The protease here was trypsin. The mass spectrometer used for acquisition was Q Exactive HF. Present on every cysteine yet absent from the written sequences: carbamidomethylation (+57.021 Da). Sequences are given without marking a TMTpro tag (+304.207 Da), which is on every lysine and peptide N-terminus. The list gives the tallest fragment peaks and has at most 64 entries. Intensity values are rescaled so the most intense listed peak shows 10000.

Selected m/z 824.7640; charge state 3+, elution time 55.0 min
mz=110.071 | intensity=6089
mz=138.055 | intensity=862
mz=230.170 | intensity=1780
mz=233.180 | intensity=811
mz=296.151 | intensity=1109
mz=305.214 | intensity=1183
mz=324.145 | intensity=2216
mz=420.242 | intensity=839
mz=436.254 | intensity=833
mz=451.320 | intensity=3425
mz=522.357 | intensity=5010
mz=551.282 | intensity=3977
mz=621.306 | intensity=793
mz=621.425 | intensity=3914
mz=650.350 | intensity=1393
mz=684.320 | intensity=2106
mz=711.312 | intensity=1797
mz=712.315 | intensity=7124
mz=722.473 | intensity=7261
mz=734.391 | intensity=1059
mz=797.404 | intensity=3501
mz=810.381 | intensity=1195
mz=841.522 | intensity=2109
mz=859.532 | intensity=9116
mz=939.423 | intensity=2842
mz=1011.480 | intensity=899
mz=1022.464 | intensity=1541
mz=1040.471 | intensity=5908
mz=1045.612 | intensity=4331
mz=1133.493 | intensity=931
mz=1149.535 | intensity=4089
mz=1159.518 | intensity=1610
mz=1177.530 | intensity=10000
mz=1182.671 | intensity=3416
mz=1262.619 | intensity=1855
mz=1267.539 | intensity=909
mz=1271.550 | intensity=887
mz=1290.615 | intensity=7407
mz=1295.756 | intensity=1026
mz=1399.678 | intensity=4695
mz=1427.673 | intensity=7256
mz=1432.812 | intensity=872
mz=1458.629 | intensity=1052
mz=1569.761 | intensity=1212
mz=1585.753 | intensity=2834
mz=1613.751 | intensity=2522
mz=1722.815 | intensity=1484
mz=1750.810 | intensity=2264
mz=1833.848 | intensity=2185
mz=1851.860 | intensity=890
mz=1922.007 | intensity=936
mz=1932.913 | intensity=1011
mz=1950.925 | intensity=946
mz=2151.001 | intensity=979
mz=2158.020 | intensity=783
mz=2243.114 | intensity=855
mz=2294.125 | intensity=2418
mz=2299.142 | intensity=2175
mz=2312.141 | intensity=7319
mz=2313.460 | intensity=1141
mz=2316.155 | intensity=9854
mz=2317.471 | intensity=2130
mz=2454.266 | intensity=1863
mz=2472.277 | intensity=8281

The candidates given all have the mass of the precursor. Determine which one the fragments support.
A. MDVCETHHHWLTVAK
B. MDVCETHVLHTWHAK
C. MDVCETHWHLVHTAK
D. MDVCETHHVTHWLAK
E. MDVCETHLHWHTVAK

E

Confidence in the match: 0.99
Peak assignments: 451.320 is y1, 522.357 is y2, 621.425 is y3, 722.473 is y4, 859.532 is y5, 1045.612 is y6, 1182.671 is y7, 1295.756 is y8, 1432.812 is y9, 1922.007 is y13, 436.254 is b1, 551.282 is b2, 650.350 is b3, 810.381 is b4, 939.423 is b5, 1040.471 is b6, 1177.530 is b7, 1290.615 is b8, 1427.673 is b9, 1613.751 is b10, 1750.810 is b11, 1851.860 is b12, 1950.925 is b13, 1011.480 is b14++, 841.522 is y5-H2O, 1022.464 is b6-H2O, 1159.518 is b7-H2O, 1833.848 is b12-H2O, 1932.913 is b13-H2O, 1149.535 is a7, 1262.619 is a8, 1399.678 is a9, 1585.753 is a10, 1722.815 is a11, 2472.277 is prec, 296.151 is internal HW-CO, 324.145 is internal HW, 110.071 is Imm-H, 305.214 is cleaved tag